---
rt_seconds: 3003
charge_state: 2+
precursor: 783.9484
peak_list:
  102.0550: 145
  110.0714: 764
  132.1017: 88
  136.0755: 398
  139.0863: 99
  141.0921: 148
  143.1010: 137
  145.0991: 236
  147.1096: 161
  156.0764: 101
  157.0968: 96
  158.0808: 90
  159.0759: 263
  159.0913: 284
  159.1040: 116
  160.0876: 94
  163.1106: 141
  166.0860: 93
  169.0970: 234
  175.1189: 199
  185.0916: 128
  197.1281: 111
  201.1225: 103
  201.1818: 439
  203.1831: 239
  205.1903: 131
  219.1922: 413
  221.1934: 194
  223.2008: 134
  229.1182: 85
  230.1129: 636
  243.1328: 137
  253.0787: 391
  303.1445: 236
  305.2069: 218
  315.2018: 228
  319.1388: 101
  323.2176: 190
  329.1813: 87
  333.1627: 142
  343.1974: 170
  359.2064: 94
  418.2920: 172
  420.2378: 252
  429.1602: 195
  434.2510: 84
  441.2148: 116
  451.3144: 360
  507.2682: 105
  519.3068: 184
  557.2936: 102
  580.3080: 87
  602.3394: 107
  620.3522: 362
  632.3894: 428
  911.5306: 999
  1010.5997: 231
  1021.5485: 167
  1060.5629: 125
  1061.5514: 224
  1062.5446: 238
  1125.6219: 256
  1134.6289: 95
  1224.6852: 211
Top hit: TGAIVDVPVGEAILGR
How sure: 85%
Elemental formula: C69H119N19O22
Mass error: +2.9 ppm
Matched intensity: 25%
Observed mass: 1565.882 Da
Marked peaks: 102.0550 [immonium E], 159.0759 [b2], 175.1189 [y1], 230.1129 [b3], 315.2018 [a4], 343.1974 [b4], 557.2936 [b6], 911.5306 [y9], 1010.5997 [y10], 1125.6219 [y11], 1224.6852 [y12]

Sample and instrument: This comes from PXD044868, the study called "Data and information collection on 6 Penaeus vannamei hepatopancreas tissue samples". Sample from Penaeus vannamei. The peptides result from digestion with trypsin. Instrument of acquisition: Q Exactive HF.